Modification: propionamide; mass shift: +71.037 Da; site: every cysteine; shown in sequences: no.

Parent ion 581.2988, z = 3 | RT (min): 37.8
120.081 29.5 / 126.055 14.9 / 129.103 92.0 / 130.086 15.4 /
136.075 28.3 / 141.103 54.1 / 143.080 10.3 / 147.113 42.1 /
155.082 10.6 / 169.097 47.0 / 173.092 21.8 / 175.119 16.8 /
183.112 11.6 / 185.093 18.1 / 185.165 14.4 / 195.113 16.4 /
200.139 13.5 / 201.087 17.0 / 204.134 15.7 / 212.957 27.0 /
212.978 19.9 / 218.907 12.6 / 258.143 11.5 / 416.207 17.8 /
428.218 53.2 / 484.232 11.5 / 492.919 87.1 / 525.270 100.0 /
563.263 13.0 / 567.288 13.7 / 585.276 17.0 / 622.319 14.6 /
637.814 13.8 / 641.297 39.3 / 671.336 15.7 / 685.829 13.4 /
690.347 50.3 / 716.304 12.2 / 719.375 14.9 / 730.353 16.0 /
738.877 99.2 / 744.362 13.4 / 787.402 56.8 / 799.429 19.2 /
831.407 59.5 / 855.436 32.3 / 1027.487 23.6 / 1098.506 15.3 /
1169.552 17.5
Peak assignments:
| m/z | ion |
|---|---|
| 147.11 | y1 +K |
| 204.13 | y2 +G |
| 855.44 | y8 |
| 428.22 | y8^2+ |
| 1027.49 | y10 +GD |
| 1098.51 | y11 +A |
| 1169.55 | y12 +A |
| 585.28 | y12^2+ |
| 690.35 | y14^2+ +PL |
| 738.88 | y15^2+ +P |
| 492.92 | y15^3+ |
| 787.40 | y16^2+ +P |
| 525.27 | y16^3+ |
| 169.10 | b2 +PA |
| 129.10 | y1-H2O |
| 130.09 | y1-NH3 |
| 730.35 | y15-NH3^2+ |
| 141.10 | a2 |
Match: PAPPPLAAGDGPDRPEGK
How sure: 0.99
PTMs: none | Formula: C76H120N22O25 | Theoretical neutral mass: 1740.8795 Da | Mass error: -2.8 ppm | Backbone bonds with an ion: 9 of 17 | Source protein: Uridine-cytidine kinase (UCKL1, A0AAA9RXF8) | Position in protein: 13-30 | Precursor neutral mass: 1740.875 Da | Stretches of unproven order: P1-A2, P5-L6, G9-D10, G11-E16

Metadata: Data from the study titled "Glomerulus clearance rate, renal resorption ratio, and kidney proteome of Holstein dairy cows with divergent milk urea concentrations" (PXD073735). Source organism: Bos taurus. The sample: strain: German Holstein; material: kidney cortex and medulla; medium: total mixed ration, 15% crude protein. Protease used: trypsin. The peptides were measured on Q Exactive HF.